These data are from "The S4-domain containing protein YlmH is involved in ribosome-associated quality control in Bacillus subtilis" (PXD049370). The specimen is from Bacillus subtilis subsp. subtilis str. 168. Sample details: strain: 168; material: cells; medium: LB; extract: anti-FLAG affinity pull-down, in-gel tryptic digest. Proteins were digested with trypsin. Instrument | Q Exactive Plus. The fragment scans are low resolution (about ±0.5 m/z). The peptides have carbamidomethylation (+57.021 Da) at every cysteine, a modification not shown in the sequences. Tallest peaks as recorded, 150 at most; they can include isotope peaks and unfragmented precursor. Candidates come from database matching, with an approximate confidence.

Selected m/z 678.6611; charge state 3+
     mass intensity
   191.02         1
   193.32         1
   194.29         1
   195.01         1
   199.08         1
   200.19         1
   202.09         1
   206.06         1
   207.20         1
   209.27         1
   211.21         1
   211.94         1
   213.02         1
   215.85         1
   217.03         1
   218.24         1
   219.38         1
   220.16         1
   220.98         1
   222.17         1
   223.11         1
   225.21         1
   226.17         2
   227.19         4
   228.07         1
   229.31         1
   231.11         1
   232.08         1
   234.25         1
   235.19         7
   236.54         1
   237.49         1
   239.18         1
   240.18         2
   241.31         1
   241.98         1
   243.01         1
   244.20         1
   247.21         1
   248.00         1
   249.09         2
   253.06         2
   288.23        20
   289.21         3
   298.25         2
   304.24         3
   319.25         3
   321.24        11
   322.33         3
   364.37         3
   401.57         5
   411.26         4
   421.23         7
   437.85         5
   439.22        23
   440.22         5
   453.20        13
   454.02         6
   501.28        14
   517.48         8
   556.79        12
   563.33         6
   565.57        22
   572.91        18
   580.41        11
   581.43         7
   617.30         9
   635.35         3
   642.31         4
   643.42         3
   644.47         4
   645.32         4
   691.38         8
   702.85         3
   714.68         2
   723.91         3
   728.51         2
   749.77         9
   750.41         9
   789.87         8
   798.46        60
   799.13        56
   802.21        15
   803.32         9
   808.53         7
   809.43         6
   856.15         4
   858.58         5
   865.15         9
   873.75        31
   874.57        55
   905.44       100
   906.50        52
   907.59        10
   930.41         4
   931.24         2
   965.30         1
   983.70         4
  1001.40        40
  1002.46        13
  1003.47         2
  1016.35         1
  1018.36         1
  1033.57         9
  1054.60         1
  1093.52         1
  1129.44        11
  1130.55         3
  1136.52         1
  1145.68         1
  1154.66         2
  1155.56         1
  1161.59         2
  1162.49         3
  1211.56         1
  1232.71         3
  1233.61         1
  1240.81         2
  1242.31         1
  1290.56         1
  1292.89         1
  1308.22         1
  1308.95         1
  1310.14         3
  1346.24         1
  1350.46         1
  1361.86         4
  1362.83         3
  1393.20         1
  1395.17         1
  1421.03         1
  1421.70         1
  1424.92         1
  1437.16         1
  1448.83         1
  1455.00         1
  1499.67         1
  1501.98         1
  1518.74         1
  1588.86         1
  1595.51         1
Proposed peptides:
* (+27.99)-GSEHPHEAQKPEVYELR | probable
PTMs: formylation on the N-terminus; Molecular formula: C88H132N26O30; Monoisotopic mass: 2032.9603 Da; Intensity explained: 62%; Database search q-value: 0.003; Taxon: Bacillus subtilis; Neutral mass: 2032.961 Da; Stretches of unproven order: G1-H4, A8-Q9, E12-V13, Y14-E15
Ions assigned: 288.23 y2, 580.41 y4, 808.53 y6, 905.44 y7, 453.20 y7++, 1033.57 y8, 517.48 y8++, 1232.71 y10, 617.30 y10++, 1361.86 y11, 749.77 y12++, 798.46 y13++, 439.22 b4, 802.21 b7, 401.57 b7++, 1001.40 b9, 501.28 b9++, 1129.44 b10, 565.57 b10++, 873.75 b15++, 930.41 b16++, 563.33 y4-NH3, 421.23 b4-H2O, 865.15 b15-H2O++, 645.32 a6, 789.87 y13-NH3++ or y13-H2O++, 440.22 b4 isotope, 803.32 b7 isotope, 906.50 y7 isotope, 1002.46 b9 isotope, 1130.55 b10 isotope, 1233.61 y10 isotope, 1362.83 y11 isotope